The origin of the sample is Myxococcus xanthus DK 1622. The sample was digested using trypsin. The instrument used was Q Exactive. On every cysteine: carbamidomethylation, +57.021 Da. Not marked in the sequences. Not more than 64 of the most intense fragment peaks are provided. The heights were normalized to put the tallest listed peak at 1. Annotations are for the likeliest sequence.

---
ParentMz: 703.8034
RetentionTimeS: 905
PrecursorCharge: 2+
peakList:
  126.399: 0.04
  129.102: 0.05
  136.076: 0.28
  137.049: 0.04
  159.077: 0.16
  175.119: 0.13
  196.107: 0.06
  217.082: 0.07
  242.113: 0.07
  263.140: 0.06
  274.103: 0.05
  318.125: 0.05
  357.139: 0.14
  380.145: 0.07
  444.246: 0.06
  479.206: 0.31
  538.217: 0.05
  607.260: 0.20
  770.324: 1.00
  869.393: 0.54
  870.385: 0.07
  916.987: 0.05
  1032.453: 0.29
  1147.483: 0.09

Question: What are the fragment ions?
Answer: y1 at 175.12; y4 at 479.21; y5 at 607.26; y6 at 770.32; y7 at 869.39; y8 at 1032.45; y9 at 1147.48; b2 at 159.08; b5 at 538.22; y2-17 at 318.13; b3-18 at 242.11; b4-18 at 357.14; int(TD) at 217.08; int(YV) at 263.14; int(TDY) at 380.15; Y immonium at 136.08

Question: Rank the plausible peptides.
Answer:
1. GTTDYVYQGSCR, 0.99

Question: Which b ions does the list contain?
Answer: b2 and b5.

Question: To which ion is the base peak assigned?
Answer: The signal at m/z 770.324 is annotated y6: the last 6 residues (YQGSCR), charge 1+.

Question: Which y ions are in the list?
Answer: y1, y4, y5, y6, y7, y8 and y9.

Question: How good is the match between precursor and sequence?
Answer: Computed m/z 703.8039, giving -0.7 ppm error.